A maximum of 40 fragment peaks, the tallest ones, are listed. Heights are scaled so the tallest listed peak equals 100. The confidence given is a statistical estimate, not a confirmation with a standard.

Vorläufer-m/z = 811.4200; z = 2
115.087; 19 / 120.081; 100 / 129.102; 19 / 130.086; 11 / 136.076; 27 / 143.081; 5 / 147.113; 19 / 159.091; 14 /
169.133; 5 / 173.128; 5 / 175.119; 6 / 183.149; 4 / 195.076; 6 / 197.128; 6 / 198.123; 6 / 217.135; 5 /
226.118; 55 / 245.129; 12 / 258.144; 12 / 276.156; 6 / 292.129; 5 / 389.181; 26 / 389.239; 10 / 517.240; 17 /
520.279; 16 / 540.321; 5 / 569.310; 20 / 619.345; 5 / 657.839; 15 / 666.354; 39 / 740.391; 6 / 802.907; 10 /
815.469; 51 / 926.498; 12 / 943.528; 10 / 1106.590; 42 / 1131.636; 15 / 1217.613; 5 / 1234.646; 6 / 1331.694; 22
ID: AAFPQYQPVVMLEK via the M+1 peak (0.90)
Chemical formula: C76H117N17O20S; Calculated mass: 1619.8382 Da; Share of listed intensity explained: 87%; Measured neutral mass: 1620.825 Da (M+1 peak)
Peak assignments: 115.09 a2; 120.08 imm F; 129.10 y1-H2O; 130.09 y1-NH3; 136.08 imm Y; 143.08 b2; 147.11 y1; 169.13 internal PV-CO; 197.13 internal PV; 198.12 internal PQ-CO; 217.14 internal FP-CO; 226.12 internal PQ; 245.13 internal FP; 258.14 y2-H2O; 276.16 y2; 292.13 internal QY; 389.18 internal PQY; 389.24 y3; 517.24 internal PQYQ; 520.28 y4; 540.32 internal PVVML; 619.35 y5; 657.84 y11-NH3²⁺; 666.35 y11²⁺; 815.47 y7; 926.50 y8-NH3; 943.53 y8; 1106.59 y9; 1217.61 y10-NH3; 1234.65 y10; 1331.69 y11

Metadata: Derived from Homo sapiens. Conditions of this sample: material: cultured cells; medium: RPMI 1640 with 10% fetal calf serum. The digestion used trypsin. The experiment used HCD for fragmentation.